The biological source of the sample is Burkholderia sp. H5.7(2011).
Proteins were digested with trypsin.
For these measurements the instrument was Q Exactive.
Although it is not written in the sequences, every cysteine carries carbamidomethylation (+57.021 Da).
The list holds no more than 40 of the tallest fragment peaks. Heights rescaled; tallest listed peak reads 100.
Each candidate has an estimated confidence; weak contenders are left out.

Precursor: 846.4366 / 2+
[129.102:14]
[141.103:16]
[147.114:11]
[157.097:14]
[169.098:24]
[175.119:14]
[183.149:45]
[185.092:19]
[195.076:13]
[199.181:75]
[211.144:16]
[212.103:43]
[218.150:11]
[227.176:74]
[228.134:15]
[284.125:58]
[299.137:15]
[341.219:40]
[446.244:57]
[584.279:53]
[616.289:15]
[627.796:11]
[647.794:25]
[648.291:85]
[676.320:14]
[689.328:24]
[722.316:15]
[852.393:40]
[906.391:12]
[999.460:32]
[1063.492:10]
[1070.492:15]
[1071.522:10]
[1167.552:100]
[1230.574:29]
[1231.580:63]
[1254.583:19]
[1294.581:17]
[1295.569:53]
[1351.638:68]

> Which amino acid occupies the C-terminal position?
Lysine [K].

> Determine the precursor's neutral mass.
Result 1690.859 Da; calc: (m/z − 1.00728) × 2.

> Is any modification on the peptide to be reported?
Negative.

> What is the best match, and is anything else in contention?
LLNPSPAFYNEPMAK 0.90

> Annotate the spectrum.
y1-H2O+: 129.102
internal-PA-CO: 141.103
y1+: 147.114
internal-PS-CO: 157.097
internal-PA: 169.098
internal-PS: 185.092
a2+: 199.181
internal-NP: 212.103
y2+: 218.150
b2+: 227.176
internal-LN: 228.134
internal-NPS: 299.137
b3+: 341.219
y4+: 446.244
y10++: 584.279
y11++: 627.796
y12++: 676.320
y6+: 689.328
internal-PAFYNE: 722.316
y7+: 852.393
y8+: 999.460
y9+: 1070.492
y10+: 1167.552
y11+: 1254.583
y12+: 1351.638

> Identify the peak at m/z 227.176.
The peak at m/z 227.176 is assigned to b2+, which represents the first 2 residues (LL), charge 1+.

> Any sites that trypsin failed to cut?
It has none.

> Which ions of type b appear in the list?
b2 and b3.